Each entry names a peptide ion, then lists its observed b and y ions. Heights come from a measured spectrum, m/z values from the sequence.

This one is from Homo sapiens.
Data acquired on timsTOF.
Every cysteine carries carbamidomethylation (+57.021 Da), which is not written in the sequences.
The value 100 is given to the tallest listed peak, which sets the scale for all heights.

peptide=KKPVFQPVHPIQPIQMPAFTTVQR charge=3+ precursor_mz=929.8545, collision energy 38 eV
(600.387 100) b5
(604.341 44) y5
(636.385 68) b11++
(694.871 53) y12++
(700.414 46) b12++
(751.410 57) y6
(758.901 70) y13++
(805.482 51) b14++
(919.500 30) y8
(935.032 56) b16++
(1030.559 28) y18++
(1050.540 11) y9
(1061.625 41) b9
(1094.588 51) y19++
(1178.599 18) y10
(1266.183 43) y22++
(1388.735 71) y12

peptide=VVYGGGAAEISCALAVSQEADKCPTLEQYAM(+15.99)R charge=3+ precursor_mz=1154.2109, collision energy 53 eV
(362.207 12) b3
(476.250 73) b5
(604.309 55) b7
(642.789 71) y10++
(675.346 73) b8
(684.313 54) y5
(764.350 90) y12++
(804.389 31) b9
(813.356 48) y6
(971.935 88) y16++
(1021.470 100) y17++
(1056.988 66) y18++
(1113.530 21) y19++
(1124.541 79) y9
(1149.049 69) y20++
(1272.580 62) y22++
(1329.122 39) y23++
(1393.643 41) y24++
(1429.162 60) y25++

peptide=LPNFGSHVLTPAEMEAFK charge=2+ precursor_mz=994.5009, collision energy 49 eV
(294.181 42) y2
(529.277 100) b5
(753.368 70) b7
(852.436 62) b8
(922.434 38) y8
(965.520 82) b9
(1066.568 54) b10
(1234.658 34) b12
(1363.700 42) b13

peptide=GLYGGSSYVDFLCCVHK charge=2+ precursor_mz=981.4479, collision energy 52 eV
(284.172 32) y2
(383.240 26) y3
(535.251 60) b6
(543.271 76) y4
(622.283 61) b7
(703.301 100) y5
(785.346 41) b8
(816.385 75) y6
(963.454 75) y7
(1078.481 80) y8
(1177.549 66) y9
(1340.613 52) y10

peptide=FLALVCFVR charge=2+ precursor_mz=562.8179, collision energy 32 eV
(261.160 98) b2
(274.187 100) y2
(445.281 50) b4
(581.286 56) y4
(680.355 52) y5
(793.439 79) y6
(864.476 30) y7
(977.560 52) y8

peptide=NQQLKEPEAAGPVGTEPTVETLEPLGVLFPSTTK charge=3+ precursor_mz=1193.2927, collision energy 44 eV
(248.160 44) y2
(371.167 33) b3
(436.240 32) y4
(484.251 24) b4
(533.293 30) y5
(580.340 54) y11++
(680.361 33) y6
(681.854 100) b13++
(741.389 50) b6
(793.445 51) y7
(825.410 31) b16++
(892.514 10) y8
(949.535 41) y9
(965.033 29) y18++
(967.484 22) b8
(973.995 37) b19++
(1038.516 90) b20++
(1038.521 40) b9
(1089.040 40) b21++
(1108.589 52) y21++
(1109.559 19) b10
(1145.582 37) b22++
(1159.672 13) y11
(1166.580 21) b11
(1210.103 47) b23++
(1288.715 31) y12
(1362.701 12) b13
(1502.846 10) y14

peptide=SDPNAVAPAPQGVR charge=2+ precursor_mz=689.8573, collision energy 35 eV
(485.199 100) b5
(584.267 37) b6
(655.305 38) b7
(724.410 51) y7
(795.447 36) y8
(894.516 54) y9
(965.553 43) y10
(1079.596 34) y11

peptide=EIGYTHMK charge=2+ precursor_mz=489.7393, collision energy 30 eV
(278.153 3) y2
(415.212 24) y3
(463.219 36) b4
(516.260 39) y4
(679.323 9) y5
(701.325 17) b6
(736.345 100) y6
(832.366 6) b7
(849.429 21) y7

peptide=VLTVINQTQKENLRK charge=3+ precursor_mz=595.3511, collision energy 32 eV
(213.160 37) b2
(314.207 21) b3
(416.298 67) y3
(530.341 31) y4
(572.825 35) y9++
(629.847 41) y10++
(659.383 15) y5
(686.389 55) y11++
(735.923 74) y12++
(741.420 60) b13++
(786.447 100) y13++
(787.478 48) y6
(842.989 51) y14++
(915.537 24) y7
(1016.585 46) y8
(1258.686 5) y10